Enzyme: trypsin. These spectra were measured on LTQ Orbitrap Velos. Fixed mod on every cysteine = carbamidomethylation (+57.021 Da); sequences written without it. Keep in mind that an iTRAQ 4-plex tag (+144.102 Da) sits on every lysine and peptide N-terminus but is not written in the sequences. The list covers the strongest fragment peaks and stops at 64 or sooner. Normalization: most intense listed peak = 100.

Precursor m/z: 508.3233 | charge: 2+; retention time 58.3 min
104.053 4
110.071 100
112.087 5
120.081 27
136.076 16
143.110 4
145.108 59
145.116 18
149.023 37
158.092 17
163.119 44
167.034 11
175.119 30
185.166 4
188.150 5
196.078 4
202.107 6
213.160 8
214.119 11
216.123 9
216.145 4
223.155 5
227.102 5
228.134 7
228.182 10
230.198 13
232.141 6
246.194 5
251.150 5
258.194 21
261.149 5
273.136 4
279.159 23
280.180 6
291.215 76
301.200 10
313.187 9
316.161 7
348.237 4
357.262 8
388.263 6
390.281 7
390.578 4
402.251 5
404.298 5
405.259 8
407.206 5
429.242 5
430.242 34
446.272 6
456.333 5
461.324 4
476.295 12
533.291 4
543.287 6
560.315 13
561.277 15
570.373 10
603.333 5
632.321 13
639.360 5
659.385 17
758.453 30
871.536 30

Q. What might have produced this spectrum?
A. IVVNLTGR (99%)

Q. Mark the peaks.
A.
mz,ion
175.119,y1 +R
232.141,y2 +G
446.272,y4 +LT
560.315,y5 +N
659.385,y6 +V
758.453,y7 +V
258.194,b1 +I
357.262,b2 +V
456.333,b3 +V
570.373,b4 +N
158.092,y1-NH3
316.161,y3-NH3
429.242,y4-NH3
543.287,y5-NH3
230.198,a1
313.187,internal-VVN
112.087,immonium R-NH3
145.108,intact tag

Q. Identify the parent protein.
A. Small ribosomal subunit protein uS8 (RPS15A, P62244), residues 61 to 68.

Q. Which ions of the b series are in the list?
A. b1, b2, b3 and b4.

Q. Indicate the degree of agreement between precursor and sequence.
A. Calculated m/z 508.3227 implies an error of +1.3 ppm.